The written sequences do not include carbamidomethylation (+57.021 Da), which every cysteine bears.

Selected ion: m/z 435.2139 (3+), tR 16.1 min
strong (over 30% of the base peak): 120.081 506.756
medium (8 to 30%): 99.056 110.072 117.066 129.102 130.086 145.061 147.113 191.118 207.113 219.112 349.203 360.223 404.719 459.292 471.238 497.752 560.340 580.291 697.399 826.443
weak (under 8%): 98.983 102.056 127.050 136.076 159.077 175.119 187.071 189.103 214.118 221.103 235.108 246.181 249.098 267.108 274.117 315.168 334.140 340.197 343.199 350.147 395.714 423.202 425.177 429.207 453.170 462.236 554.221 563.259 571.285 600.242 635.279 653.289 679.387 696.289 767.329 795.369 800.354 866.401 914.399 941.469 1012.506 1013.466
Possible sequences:
1. GSFADEHTVNVK | almost certain
Mods: none
Formula: C56H86N16O20
Theoretical neutral mass: 1302.6204 Da
Explained intensity: 87%
Backbone bonds with an ion: 10 of 11
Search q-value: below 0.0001
From protein: Dihydrolipoyl dehydrogenase (SMACR_08297, A0A8S8ZJB7)
Protein positions: 151-162
Taxon: Sordaria macrospora
Specificity: one end was not made by the enzyme
Order not fixed by the main ion series: G1-S2
What each peak is:
| m/z | ion |
|---|---|
| 102.056 | imm. E |
| 110.072 | imm. H |
| 117.066 | a_2 |
| 120.081 | imm. F |
| 127.050 | b_2-18 |
| 129.102 | y_1-18 |
| 130.086 | y_1-17 |
| 145.061 | b_2 |
| 147.113 | y_1 |
| 159.077 | internal-AD-28 |
| 187.071 | internal-AD |
| 191.118 | internal-FA-28 |
| 207.113 | internal-SF-28 |
| 214.118 | internal-VN |
| 219.112 | internal-FA |
| 235.108 | internal-SF |
| 246.181 | y_2 |
| 249.098 | internal-EH-18 |
| 267.108 | internal-EH |
| 274.117 | b_3-18 |
| 315.168 | internal-TVN |
| 334.140 | internal-FAD |
| 340.197 | y_6-18^2 |
| 343.199 | y_3-17 |
| 349.203 | y_6^2 |
| 360.223 | y_3 |
| 404.719 | y_7-18^2 |
| 429.207 | prec-18^3 |
| 453.170 | internal-ADEH |
| 459.292 | y_4 |
| 462.236 | y_8-18^2 |
| 471.238 | y_8^2 |
| 497.752 | y_9-18^2 |
| 506.756 | y_9^2 |
| 560.340 | y_5 |
| 571.285 | y_10-18^2 |
| 580.291 | y_10^2 |
| 679.387 | y_6-18 |
| 697.399 | y_6 |
| 826.443 | y_7 |
| 941.469 | y_8 |
| 1012.506 | y_9 |

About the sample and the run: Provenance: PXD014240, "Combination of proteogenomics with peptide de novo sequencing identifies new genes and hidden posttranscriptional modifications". The sample derives from Sordaria macrospora. Sample conditions: strain: R19027 (wild type); genotype: wild type; genome: PRJNA391581; material: mycelium; time: 7 days; medium: BMM liquid medium; method: trypsin digestion, pH 8. Cleavage enzyme: trypsin.